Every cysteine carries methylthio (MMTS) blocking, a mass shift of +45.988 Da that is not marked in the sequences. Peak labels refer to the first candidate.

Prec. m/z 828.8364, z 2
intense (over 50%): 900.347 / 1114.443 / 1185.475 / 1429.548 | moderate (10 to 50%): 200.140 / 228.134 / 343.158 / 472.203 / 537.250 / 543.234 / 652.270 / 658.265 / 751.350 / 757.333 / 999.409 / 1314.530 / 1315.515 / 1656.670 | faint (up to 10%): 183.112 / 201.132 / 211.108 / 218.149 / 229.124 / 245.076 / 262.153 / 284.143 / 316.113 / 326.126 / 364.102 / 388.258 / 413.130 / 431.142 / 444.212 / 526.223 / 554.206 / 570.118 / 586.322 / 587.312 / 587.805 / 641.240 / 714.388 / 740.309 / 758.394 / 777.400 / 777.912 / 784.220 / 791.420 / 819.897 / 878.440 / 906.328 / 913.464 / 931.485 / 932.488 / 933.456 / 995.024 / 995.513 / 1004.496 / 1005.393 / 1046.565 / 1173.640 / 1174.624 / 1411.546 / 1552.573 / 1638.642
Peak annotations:
1429.55  y13
900.35  y8
1114.44  y10
1185.48  y11
1656.67  precursor
1314.53  y12
228.13  b2
999.41  y9
200.14  a2
652.27  y6
472.20  b4
751.35  y7
343.16  b3
543.23  b5
757.33  b7
537.25  y5
658.27  b6
1315.52  y12 isotope
431.14  int(DEAD)
218.15  y2
316.11  int(DEA)
245.08  int(DE)
1411.55  y13-H2O
326.13  b3-NH3
211.11  b2-NH3
1005.39  b9
388.26  y4
526.22  b5-NH3
740.31  b7-NH3
364.10  int(DVC)
641.24  b6-NH3
906.33  b8
444.21  a4
Assignment: NLDEADVCVDCGIAK (confidence 99%)
Modified residues: only the fixed ones; Elemental formula: C65H109N17O25S4; Calculated monoisotopic mass: 1655.6663 Da; Precursor mass error: -4.9 ppm; Share of listed intensity explained: 81%; Bonds covered: 11 of 14; Protein match: RanBP2-type domain-containing protein (Tb10.70.1120, Q38B22); Residues: 986-1000; Taxon: Trypanosoma brucei

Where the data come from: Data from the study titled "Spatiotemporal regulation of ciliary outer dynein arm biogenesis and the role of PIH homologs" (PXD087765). The biological material was derived from Trypanosoma brucei. Conditions of this sample: genotype: PIH1D1 RNAi knockdown. Proteins were subjected to digestion with trypsin. MS/MS acquired on TripleTOF 5600.